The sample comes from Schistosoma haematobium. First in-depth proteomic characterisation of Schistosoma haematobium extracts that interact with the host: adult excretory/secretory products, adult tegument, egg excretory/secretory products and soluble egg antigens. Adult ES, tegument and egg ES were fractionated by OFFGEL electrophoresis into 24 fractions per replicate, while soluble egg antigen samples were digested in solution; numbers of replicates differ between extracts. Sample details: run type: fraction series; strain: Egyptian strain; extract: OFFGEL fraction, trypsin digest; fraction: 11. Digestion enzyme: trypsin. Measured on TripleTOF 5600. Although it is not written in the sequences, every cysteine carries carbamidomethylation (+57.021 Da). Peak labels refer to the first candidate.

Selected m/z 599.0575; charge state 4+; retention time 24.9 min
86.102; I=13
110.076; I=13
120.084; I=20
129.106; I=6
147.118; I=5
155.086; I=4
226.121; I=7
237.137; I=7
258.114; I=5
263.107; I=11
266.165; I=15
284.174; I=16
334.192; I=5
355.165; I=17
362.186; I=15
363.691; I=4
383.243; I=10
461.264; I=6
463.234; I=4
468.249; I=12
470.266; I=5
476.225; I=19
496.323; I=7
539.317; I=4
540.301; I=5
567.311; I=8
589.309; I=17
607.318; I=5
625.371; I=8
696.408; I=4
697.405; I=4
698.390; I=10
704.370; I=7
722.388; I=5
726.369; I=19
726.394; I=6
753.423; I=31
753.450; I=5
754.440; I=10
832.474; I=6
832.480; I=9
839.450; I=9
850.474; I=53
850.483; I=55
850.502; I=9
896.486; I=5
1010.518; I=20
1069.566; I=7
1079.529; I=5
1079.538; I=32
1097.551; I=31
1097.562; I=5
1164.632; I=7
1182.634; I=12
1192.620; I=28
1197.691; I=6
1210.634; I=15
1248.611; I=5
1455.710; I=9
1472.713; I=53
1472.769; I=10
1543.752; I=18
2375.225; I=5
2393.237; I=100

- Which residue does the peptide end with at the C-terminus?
  Residue: lysine (K).

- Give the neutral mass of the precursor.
  A neutral mass of 2392.201 Da follows from (m/z − 1.00728) × 4.

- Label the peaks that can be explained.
  284.174 [y2 +HK] | 383.243 [y3 +V] | 496.323 [y4 +I] | 625.371 [y5 +E] | 696.408 [y6 +A] | 753.423 [y7 +G] | 850.474 [y8 +P] | 461.264 [y9++ +A] | 362.186 [b3 +[Gln->pyro-Glu]-QIH] | 476.225 [b4 +N] | 589.309 [b5 +I] | 726.369 [b6 +H] | 363.691 [b6++] | 839.450 [b7 +I] | 896.486 [b8 +G] | 1010.518 [b9 +N] | 1097.551 [b10 +S] | 1210.634 [b11 +L] | 1472.713 [b13 +FD] | 1543.752 [b14 +A] | 832.474 [y8-H2O] | 1079.538 [b10-H2O] | 1192.620 [b11-H2O] | 1455.710 [b13-NH3] | 334.192 [a3] | 1182.634 [a11] | 2393.237 [p] | 226.121 [int(APG)] | 237.137 [int(VH)] | 468.249 [int(PGAEI)] | 567.311 [int(PGAEIV)]

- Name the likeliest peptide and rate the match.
  [Gln->pyro-Glu]-QIHNIHIGNSLFDAPGAEIVHK
Est. probability: 0.90

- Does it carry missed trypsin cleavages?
  No site was missed.